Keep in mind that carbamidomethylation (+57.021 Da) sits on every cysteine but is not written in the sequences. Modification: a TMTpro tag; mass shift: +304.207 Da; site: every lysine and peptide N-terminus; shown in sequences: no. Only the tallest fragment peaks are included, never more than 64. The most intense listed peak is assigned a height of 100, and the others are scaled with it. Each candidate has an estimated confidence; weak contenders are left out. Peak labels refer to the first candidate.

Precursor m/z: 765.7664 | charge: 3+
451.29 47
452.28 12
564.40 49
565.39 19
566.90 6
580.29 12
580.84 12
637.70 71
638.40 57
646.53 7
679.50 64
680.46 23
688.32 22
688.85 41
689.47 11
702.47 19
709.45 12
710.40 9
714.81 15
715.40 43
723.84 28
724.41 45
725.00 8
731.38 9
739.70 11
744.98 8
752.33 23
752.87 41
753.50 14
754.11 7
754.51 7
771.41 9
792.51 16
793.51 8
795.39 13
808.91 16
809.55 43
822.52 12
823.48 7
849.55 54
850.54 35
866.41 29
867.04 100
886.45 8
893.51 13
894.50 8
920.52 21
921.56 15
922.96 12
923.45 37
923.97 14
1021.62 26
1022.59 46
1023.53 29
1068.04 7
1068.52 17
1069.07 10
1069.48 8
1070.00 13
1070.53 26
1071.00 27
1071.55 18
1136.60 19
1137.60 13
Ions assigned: 451.29 [y1] | 452.28 [y1 13C] | 564.40 [y2] | 565.39 [y2 13C] | 580.29 [b8++] | 637.70 [y9++ or b9++] | 679.50 [y3] | 680.46 [y3 13C] | 688.85 [b10++] | 709.45 [b4] | 723.84 [b11++] | 752.87 [b12++] | 792.51 [y4] | 793.51 [y4 13C] | 808.91 [b13++] | 822.52 [b5] | 823.48 [b5 13C] | 849.55 [y5] | 850.54 [y5 13C] | 866.41 [b14++] | 893.51 [b6] | 894.50 [b6 13C] | 920.52 [y6] | 921.56 [y6 13C] | 923.45 [b15++] | 1021.62 [y7] | 1022.59 [b7] | 1023.53 [b7 13C] | 1136.60 [y8] | 1137.60 [y8 13C]
Assignment: VAAYLAEHDTAGLDIK (99%)
Calculated mass: 2294.2767 Da | Mass error: +0.3 ppm | Share of listed intensity explained: 55% | Bond coverage: 12 of 15 | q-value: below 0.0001 | Source protein: Isocitrate dehydrogenase [NADP] (KY5_1371c, A0A291Q3V9) | Protein positions: 500-515 | Residues whose order the peaks leave open: V1-Y4

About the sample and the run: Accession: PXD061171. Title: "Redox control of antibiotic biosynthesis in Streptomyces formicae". This one is from Streptomyces formicae. Conditions of this sample: material: whole-cell biomass; medium: SFM agar; time: 5 days growth. Protease for the digest: trypsin. MS instrument: Orbitrap Eclipse | fragmentation: CID. Expect fragment mass errors of up to 0.5 m/z.